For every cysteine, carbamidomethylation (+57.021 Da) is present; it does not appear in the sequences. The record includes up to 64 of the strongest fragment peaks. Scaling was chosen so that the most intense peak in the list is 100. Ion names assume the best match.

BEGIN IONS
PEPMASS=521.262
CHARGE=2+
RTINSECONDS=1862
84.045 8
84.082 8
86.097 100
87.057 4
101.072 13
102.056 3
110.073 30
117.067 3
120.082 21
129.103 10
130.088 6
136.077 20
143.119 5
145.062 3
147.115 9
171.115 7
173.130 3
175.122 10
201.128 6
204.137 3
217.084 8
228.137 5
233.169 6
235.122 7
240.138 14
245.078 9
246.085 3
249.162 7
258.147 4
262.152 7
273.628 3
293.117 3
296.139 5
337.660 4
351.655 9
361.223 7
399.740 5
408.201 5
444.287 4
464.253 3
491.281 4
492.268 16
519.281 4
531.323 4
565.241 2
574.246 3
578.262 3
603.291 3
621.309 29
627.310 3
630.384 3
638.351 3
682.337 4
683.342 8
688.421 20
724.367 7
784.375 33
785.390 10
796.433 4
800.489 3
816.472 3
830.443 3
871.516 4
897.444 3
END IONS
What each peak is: 175.122 y1+, 262.152 y2+, 361.223 y3+, 492.268 y4+, 621.309 y5+, 784.375 y6+, 897.444 y7+, 145.062 b2+, 258.147 b3+, 603.291 y5-H2O+, 240.138 b3-H2O+, 117.067 a2+, 293.117 int YE, 84.045 imm E-H2O, 86.097 imm L/I, 102.056 imm E, 136.077 imm Y
Suggested sequence: GSLYEMVSR (prob. 99%)
PTMs: none
Formula: C44H72N12O15S
Monoisotopic mass: 1040.4961 Da
Intensity explained: 47%
Backbone bonds with an ion: 7 of 8
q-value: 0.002
Protein: FACT complex subunit SSRP1 (SSRP1, Q08945)
Species: Homo sapiens

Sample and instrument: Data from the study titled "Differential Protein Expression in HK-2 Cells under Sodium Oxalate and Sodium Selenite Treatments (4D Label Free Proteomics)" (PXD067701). Species sampled: Homo sapiens. Recorded for this sample: strain: HK-2; material: cells. Protein cleavage by trypsin. The measurements used Q Exactive as the mass spectrometer and HCD for fragmentation.